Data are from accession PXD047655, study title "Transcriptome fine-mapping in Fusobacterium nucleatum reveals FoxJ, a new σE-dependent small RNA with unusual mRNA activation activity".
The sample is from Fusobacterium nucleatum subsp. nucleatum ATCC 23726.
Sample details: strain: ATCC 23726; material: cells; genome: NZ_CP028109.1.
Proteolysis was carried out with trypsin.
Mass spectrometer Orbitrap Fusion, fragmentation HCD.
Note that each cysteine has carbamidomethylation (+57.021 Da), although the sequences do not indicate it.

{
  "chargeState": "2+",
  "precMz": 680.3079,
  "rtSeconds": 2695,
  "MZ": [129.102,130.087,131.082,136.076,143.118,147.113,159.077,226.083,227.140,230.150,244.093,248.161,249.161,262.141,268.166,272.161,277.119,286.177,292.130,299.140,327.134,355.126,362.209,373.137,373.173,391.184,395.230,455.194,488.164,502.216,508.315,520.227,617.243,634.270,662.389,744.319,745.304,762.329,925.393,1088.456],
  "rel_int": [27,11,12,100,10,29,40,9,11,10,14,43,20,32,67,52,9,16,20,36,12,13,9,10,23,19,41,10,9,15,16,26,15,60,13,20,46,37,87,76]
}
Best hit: TGIYYQNEEDK
Match probability: 0.99
Close rivals: none close
Elemental formula: C59H86N14O23 | Theoretical neutral mass: 1358.5990 Da | Mass error: +1.6 ppm | Share of listed intensity explained: 76% | Bonds covered: 9 of 10 | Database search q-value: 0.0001 | Protein: Multifunctional fusion protein (msrB, D5RDT2) | Stretches of unproven order: T1-G2
Peaks accounted for: 129.102 -> y1-H2O | 130.087 -> y1-NH3 | 131.082 -> a2 | 136.076 -> immonium Y | 147.113 -> y1 | 159.077 -> b2 | 226.083 -> int. NE-H2O | 244.093 -> int. NE | 262.141 -> y2 | 272.161 -> b3 | 292.130 -> int. YQ | 299.140 -> int. YY-CO | 327.134 -> int. YY | 355.126 -> int. NEE-H2O | 373.137 -> int. NEE | 373.173 -> y3-H2O | 391.184 -> y3 | 455.194 -> int. YYQ | 488.164 -> int. NEED | 502.216 -> y4-H2O | 520.227 -> y4 | 617.243 -> y5-NH3 | 634.270 -> y5 | 744.319 -> y6-H2O | 745.304 -> y6-NH3 | 762.329 -> y6 | 925.393 -> y7 | 1088.456 -> y8